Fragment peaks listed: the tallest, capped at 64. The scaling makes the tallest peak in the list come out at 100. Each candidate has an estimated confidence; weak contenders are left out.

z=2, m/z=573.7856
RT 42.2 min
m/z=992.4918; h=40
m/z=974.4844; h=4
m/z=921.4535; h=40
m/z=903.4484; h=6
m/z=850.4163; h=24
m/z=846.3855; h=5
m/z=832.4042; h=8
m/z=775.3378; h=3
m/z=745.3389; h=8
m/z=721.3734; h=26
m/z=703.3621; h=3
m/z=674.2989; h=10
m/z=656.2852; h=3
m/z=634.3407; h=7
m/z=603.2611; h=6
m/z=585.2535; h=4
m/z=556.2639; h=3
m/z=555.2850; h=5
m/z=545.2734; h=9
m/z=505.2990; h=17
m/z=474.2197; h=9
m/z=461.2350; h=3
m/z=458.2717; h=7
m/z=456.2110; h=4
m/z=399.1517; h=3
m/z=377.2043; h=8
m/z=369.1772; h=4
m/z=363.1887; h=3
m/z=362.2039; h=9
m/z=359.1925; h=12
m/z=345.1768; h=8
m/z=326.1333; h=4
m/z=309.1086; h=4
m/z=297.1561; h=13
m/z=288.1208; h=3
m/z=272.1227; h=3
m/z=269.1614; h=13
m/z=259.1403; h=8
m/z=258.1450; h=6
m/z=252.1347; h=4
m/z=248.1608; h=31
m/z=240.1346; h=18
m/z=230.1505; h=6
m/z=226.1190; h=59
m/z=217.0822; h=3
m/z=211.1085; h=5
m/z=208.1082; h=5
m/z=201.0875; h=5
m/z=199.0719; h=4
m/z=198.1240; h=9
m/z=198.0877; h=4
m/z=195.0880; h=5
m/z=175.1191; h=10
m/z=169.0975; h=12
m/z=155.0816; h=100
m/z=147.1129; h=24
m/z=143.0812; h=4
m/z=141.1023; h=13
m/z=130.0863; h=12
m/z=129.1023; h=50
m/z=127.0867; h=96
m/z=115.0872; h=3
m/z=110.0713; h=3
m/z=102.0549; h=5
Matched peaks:
147.11,y1 +K
248.16,y2 +T
377.20,y3 +E
505.30,y4 +K
634.34,y5 +E
721.37,y6 +S
850.42,y7 +E
921.45,y8 +A
461.24,y8²⁺
992.49,y9 +A
545.27,y10²⁺ +P
155.08,b2 +GP
226.12,b3 +A
297.16,b4 +A
129.10,y1-H2O
130.09,y1-NH3
230.15,y2-H2O
359.19,y3-H2O
703.36,y6-H2O
832.40,y7-H2O
903.45,y8-H2O
974.48,y9-H2O
208.11,b3-H2O
127.09,a2
198.12,a3
269.16,a4
115.09,internal AA-CO
141.10,internal PA-CO
143.08,internal AA
169.10,internal PA
199.07,internal ES-H2O
201.09,internal AE
217.08,internal ES
240.13,internal PAA
258.15,internal EK
272.12,internal AAE
288.12,internal AES
345.18,internal SEK
369.18,internal PAAE
456.21,internal PAAES
474.22,internal ESEK
585.25,internal PAAESE
102.05,imm(E)
Leading candidate: GPAAESEKETK
Reliability: very strong
Precursor mass error: +0.2 ppm
Cleavages seen: 10 of 10
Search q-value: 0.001
Precursor neutral mass: 1145.557 Da
Stretches of unproven order: none

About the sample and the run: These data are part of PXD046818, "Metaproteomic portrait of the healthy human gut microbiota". Protease for the digest: trypsin. Recorded with HCD fragmentation (instrument: orbitrap).